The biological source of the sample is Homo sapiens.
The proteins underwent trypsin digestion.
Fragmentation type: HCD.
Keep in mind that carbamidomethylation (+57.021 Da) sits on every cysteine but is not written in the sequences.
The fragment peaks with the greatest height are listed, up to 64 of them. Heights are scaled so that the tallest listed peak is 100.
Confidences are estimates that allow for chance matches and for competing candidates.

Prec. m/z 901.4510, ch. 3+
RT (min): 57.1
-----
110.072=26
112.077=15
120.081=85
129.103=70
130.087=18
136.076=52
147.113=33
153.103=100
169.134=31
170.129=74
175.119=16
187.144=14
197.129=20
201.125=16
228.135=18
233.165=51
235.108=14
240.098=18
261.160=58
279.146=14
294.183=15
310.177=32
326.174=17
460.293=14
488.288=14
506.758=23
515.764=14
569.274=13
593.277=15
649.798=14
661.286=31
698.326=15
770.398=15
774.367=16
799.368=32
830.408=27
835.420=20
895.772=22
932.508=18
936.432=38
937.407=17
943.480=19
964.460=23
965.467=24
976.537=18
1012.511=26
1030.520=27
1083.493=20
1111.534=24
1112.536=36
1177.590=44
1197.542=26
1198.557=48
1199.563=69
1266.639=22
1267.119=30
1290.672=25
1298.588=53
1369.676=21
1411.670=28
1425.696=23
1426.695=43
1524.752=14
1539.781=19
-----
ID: [Acetyl]-KPVEGYDISFLITNFHTEQMYK (confident, 98%)
Modified residues: acetylation on the N-terminus
Theoretical neutral mass: 2701.3098 Da
Bond coverage: 11 of 21
From protein: Actin-related protein 2/3 complex subunit 4 (ARPC4, P59998)
Protein positions: 107-128
Protein's organism: Homo sapiens
Precursor neutral mass: 2701.331 Da
Residues the ladder does not order: K1-F10, Q19-M20
Explained peaks: y1 147.113 | y2 310.177 | y4 569.274 | y5 698.326 | y6 799.368 | y7 936.432 | y8 1083.493 | y9 1197.542 | y10 1298.588 | y10 2+ 649.798 | y11 1411.670 | y12 1524.752 | y1-H2O 129.103 | y1-NH3 130.087 | b16-H2O 2+ 943.480 | precursor-NH3 3+ 895.772 | int. PVE 326.174 | int. PVEGYD 661.286 | imm(H) 110.072 | imm(F) 120.081 | imm(Y) 136.076